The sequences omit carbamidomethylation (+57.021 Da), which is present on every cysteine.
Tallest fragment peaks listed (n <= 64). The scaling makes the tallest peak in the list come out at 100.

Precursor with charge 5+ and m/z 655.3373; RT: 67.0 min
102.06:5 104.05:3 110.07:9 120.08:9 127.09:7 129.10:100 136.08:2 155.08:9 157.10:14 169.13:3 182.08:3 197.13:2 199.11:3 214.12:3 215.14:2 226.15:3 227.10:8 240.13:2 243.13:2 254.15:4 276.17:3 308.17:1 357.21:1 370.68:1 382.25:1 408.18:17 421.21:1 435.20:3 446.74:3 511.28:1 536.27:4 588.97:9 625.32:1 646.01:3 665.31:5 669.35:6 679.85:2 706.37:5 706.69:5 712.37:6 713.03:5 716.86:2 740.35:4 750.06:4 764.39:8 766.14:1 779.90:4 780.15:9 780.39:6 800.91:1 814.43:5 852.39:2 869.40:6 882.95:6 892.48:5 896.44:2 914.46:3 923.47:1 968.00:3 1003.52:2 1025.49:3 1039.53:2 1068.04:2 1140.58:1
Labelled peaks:
ion	m/z
a2	129.10
y3	408.18
b2	157.10
int. GP	155.08
immonium H	110.07
y15(3+)	588.97
immonium F	120.08
int. PE	227.10
y6	764.39
int. GP-CO	127.09
y18(3+)	669.35
y15(2+)	882.95
y19(3+)	712.37
y14(2+)	814.43
immonium E	102.06
y5	665.31
y7	892.48
int. VGP	254.15
y20(3+)	750.06
y4	536.27
b10	1025.49
immonium M	104.05
int. FK	276.17
int. KP	226.15
b3	214.12
y7(2+)	446.74
y1	182.08
y17(2+)	968.00
int. PV-CO	169.13
int. PE-CO	199.11
int. EI	243.13
y8	1039.53
y19(2+)	1068.04
y18(2+)	1003.52
y11(2+)	679.85
int. EI-CO	215.14
int. PV	197.13
b9	896.44
immonium Y	136.08
int. VKE	357.21
y9	1140.58
int. GIH	308.17
int. GPVK	382.25
Candidate peptides:
1. GVGPVKENDEIEAGIHGLVSMTFKVEKPEY (prob. 99%)
Theoretical neutral mass: 3271.6435 Da
Backbone bonds with an ion: 18 of 29
Protein match: Oxaloacetate tautomerase FAHD1, mitochondrial (FAHD1, Q6P587)
Location: 192-221
Measured neutral mass: 3271.650 Da

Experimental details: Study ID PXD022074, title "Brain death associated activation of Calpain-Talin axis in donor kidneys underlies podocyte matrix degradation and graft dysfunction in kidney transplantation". Organism: Homo sapiens. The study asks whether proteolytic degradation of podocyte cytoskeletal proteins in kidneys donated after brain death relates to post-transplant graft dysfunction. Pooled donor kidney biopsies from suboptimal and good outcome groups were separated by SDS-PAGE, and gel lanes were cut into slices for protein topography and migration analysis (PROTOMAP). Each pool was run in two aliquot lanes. The sample was digested using trypsin. The mass spectrometer was Q Exactive HF.